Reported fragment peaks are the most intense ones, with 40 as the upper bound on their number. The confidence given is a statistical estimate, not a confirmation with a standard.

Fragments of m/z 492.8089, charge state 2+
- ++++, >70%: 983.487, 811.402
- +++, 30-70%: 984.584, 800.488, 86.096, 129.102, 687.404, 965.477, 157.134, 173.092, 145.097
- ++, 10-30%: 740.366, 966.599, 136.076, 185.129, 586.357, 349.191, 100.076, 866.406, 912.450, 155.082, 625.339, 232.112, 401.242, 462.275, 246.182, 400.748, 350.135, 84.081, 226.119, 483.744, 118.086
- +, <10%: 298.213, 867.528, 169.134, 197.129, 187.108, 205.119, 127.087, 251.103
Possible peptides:
  AILTGKPVSV (prob. 99%)
Elemental formula: C45H81N11O13
Mass error: +1.7 ppm
Backbone bonds with an ion: 6 of 9
Precursor neutral mass: 983.603 Da
Order taken from the database: A1-I2, G5-K6, P7-V8
Assignments: 118.086 (y1), 205.119 (y2), 401.242 (y4), 586.357 (y6), 687.404 (y7), 800.488 (y8), 400.748 (y8^2+), 185.129 (b2), 298.213 (b3), 867.528 (b9), 100.076 (y1-H2O), 187.108 (y2-H2O), 157.134 (a2), 84.081 (K-NH3 immonium), 86.096 (L/I immonium)
Likely co-fragmented peptide: ATADYICKV [z=2] - 173.092 (b2), 246.182 (y2), 349.191 (y3), 462.275 (y4), 625.339 (y5), 740.366 (y6), 811.402 (y7), 866.406 (b8), 912.450 (y8)

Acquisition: The sample originates from Homo sapiens. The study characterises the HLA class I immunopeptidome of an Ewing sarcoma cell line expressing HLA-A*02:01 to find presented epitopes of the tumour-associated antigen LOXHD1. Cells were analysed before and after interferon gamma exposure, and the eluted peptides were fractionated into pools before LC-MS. The sample: run type: fraction series; strain: SK-N-MC expressing HLA-A*02:01; material: cells; health: Ewing sarcoma; treatment: untreated; extract: HLA class I peptides (bb7.2 immunoprecipitation); fraction: 8. Undigested sample; no protease applied. Data acquired on Orbitrap Fusion.